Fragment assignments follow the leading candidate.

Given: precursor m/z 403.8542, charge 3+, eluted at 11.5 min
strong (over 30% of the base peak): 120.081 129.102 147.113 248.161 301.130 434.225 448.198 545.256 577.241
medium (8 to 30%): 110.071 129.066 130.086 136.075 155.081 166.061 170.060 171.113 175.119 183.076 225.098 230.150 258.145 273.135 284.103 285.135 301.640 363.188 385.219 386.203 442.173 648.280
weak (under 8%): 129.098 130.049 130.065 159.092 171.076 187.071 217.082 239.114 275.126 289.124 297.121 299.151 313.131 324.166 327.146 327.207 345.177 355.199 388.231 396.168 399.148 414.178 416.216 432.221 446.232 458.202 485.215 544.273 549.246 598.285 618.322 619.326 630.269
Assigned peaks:
147.113 → y1 +K
248.161 → y2 +T
363.188 → y3 +D
434.225 → y4 +A
301.130 → b2 +YH
448.198 → b3 +F
577.241 → b4 +E
289.124 → b4(2+)
648.280 → b5 +A
129.102 → y1-18
130.086 → y1-17
230.150 → y2-18
345.177 → y3-18
416.216 → y4-18
544.273 → y5-18
545.256 → y5-17
630.269 → b5-18
273.135 → a2
549.246 → a4
187.071 → int AD
217.082 → int DT
285.135 → int HF
396.168 → int HFE-18
414.178 → int HFE
485.215 → int HFEA
110.071 → immonium H
120.081 → immonium F
136.075 → immonium Y
Leading candidate: YHFEAQADTK, confident, 99%
PTMs: none
Formula: C54H76N14O18

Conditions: Proteins were proteolysed with trypsin. Run on Q Exactive.